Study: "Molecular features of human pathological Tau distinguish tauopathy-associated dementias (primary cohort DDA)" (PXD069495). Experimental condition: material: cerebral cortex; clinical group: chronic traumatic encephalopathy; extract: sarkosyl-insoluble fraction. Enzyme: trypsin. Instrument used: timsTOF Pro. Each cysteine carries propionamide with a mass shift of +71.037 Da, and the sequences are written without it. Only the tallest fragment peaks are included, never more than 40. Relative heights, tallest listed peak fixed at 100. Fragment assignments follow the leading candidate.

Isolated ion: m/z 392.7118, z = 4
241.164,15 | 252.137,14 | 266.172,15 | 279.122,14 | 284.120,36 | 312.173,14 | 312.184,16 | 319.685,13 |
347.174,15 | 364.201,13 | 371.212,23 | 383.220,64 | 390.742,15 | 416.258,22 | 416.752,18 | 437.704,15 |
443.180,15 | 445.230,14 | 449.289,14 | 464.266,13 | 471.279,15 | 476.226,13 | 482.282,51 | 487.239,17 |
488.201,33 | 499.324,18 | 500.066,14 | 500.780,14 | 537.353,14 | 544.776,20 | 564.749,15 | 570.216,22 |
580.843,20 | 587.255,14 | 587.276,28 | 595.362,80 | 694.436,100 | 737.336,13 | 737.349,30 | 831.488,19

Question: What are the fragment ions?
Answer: 312.173 (y2 +HR) | 383.220 (y3 +A) | 482.282 (y4 +V) | 595.362 (y5 +L) | 694.436 (y6 +V) | 831.488 (y7 +H) | 416.258 (y7^2) | 737.336 (b6) | 437.704 (b7^2 +H) | 487.239 (b8^2 +V) | 284.120 (a2) | 449.289 (internal-HVLV)

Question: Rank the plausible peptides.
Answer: HCPTVQHVLVAHR
How sure: 0.99
Other candidates: nothing close

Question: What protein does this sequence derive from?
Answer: Acetyl-coenzyme A synthetase 2-like, mitochondrial (ACSS1, Q9NUB1), residues 241 to 253.

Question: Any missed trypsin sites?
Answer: The peptide contains none.